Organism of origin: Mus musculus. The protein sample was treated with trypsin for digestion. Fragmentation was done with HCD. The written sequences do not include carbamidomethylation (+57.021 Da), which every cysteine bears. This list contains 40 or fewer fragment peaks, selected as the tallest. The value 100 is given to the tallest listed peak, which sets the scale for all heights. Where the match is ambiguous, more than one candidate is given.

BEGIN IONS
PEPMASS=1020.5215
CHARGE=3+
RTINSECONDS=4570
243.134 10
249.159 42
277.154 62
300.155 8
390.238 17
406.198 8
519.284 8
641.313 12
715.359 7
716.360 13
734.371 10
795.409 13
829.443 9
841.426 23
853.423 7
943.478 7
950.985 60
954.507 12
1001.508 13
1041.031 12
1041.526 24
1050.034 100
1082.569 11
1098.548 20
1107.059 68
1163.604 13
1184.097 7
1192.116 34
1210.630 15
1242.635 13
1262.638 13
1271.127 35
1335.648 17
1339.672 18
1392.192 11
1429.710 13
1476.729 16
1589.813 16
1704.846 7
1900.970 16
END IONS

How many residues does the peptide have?
27 residues in total.

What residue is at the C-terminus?
Arginine, R.

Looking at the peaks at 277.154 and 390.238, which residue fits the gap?
The separation is 113.084, consistent with leucine or isoleucine (L/I) at residue mass 113.084.

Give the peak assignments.
internal LE	243.134
a2	249.159
b2	277.154
internal LEG	300.155
b3	390.238
internal YLE	406.198
b4	519.284
y5	641.313
b7-H2O	716.360
b7	734.371
y13++	795.409
b8-H2O	829.443
y7	841.426
b9-H2O	943.478
y16++	950.985
y8	954.507
y17++	1001.508
y18-H2O++	1041.031
b10-NH3	1041.526
y18++	1050.034
y9	1082.569
y19-NH3++	1098.548
y19++	1107.059
y20++	1163.604
y21++	1192.116
y10	1210.630
y22++	1242.635
y23-NH3++	1262.638
y23++	1271.127
y24++	1335.648
y11	1339.672
y25++	1392.192
y12	1476.729
y13	1589.813
y14	1704.846
y16	1900.970

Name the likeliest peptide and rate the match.
LYLEGTGINPTPVDLHEQQLSLNQHSR, probability 99%